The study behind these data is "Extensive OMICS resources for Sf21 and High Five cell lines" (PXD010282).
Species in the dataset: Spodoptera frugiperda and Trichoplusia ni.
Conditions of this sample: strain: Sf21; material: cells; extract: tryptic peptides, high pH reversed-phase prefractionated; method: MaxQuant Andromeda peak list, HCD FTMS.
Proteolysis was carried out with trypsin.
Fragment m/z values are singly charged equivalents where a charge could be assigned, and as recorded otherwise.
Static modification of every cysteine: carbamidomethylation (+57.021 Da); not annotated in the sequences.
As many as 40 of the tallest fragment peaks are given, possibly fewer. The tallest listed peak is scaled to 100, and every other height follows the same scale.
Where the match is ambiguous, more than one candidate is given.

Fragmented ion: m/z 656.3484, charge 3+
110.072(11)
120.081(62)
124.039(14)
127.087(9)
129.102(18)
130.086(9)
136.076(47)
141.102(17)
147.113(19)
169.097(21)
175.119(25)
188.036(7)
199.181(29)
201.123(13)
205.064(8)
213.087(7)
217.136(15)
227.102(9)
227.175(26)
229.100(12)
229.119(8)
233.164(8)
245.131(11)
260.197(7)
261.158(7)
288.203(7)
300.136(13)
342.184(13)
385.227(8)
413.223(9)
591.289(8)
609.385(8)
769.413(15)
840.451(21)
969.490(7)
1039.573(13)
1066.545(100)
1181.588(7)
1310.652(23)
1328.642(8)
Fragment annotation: 175.119 y1+ | 288.203 y2+ | 609.385 y5+ | 769.413 y6+ | 840.451 y7+ | 969.490 y8+ | 1066.545 y9+ | 591.289 y10++ | 1328.642 y11+ | 169.097 b2+ | 300.136 b3+ | 413.223 b4+ | 141.102 a2+ | 385.227 a4+ | 199.181 internal II-CO | 213.087 internal DP | 217.136 internal MI-CO | 227.102 internal PE | 227.175 internal II | 229.100 internal PM | 233.164 internal LF-CO | 245.131 internal MI | 261.158 internal LF | 342.184 internal PMI | 110.072 imm H | 120.081 imm F
Call: APMIILFDPEACAHILR
Posterior probability: 99%
Competing matches: nothing close
Elemental formula: C89H143N23O23S2
Calculated monoisotopic mass: 1966.0169 Da
Precursor mass error: +3.3 ppm
Matched intensity: 70%
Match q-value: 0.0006
Residues whose order the peaks leave open: A1-P2, A13-I15